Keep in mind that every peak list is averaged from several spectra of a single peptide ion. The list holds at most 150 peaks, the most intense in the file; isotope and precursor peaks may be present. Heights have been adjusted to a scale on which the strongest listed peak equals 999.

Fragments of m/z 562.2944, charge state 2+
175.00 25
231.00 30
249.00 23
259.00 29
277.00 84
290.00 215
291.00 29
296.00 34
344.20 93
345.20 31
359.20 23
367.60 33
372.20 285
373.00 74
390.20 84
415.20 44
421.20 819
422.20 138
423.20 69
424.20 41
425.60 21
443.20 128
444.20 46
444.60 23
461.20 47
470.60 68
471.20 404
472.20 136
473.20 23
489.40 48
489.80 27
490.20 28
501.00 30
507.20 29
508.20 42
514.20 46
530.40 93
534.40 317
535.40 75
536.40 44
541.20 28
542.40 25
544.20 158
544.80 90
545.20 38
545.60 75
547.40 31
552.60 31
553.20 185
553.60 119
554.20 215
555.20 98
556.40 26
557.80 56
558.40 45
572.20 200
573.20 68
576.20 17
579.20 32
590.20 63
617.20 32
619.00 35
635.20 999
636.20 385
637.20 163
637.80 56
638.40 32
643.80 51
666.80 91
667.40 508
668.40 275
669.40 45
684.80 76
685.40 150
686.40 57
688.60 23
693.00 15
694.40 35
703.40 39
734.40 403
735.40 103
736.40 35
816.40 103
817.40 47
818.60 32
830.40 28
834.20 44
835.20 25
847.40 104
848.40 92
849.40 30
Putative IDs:
1. EFIVTIMDR, probability 99%
Molecular formula: C50H82N12O15S; Matched intensity: 57%; Bonds covered: 7 of 8; Order taken from the database: E1-F2
Peaks accounted for: 175.00 y1, 290.00 y2, 421.20 y3, 534.40 y4, 635.20 y5, 734.40 y6, 847.40 y7, 277.00 b2, 390.20 b3, 590.20 b5, 703.40 b6, 372.20 b3-H2O, 471.20 b4-H2O, 572.20 b5-H2O, 685.40 b6-H2O, 816.40 b7-H2O, 249.00 a2, 553.20 precursor-H2O++, 422.20 y3 iso1, 472.20 b4-H2O iso1, 535.40 y4 iso1, 573.20 b5-H2O iso1, 636.20 y5 iso1, 686.40 b6-H2O iso1, 735.40 y6 iso1, 817.40 b7-H2O iso1

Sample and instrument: Sample origin: Danio rerio. Dissociation method: CID. Expect fragment mass errors of up to 0.5 m/z.